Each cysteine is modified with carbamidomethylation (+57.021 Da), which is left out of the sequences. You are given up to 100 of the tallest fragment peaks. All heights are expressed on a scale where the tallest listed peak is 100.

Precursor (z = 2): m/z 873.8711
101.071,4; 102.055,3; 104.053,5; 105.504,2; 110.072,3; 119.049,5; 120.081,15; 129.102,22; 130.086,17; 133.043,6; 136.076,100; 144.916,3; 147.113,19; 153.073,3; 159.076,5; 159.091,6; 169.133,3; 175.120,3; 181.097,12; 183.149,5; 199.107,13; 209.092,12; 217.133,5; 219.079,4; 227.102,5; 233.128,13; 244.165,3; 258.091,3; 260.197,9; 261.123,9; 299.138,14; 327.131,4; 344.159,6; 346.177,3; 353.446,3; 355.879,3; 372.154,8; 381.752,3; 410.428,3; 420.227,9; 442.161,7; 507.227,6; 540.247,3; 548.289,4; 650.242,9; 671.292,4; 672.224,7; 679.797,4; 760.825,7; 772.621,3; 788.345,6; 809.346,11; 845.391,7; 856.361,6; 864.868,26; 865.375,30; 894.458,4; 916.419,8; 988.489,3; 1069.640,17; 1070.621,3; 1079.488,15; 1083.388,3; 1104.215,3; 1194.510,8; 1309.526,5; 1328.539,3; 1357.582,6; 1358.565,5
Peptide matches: unassigned
Precursor neutral mass: 1745.728 Da

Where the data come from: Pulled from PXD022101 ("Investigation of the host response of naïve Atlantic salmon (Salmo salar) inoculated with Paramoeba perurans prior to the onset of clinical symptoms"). The origin of the sample is Salmo salar. Conditions of this sample: material: blood serum. Protease used: trypsin. The mass spectrometer used was Q Exactive, with HCD as the fragmentation method.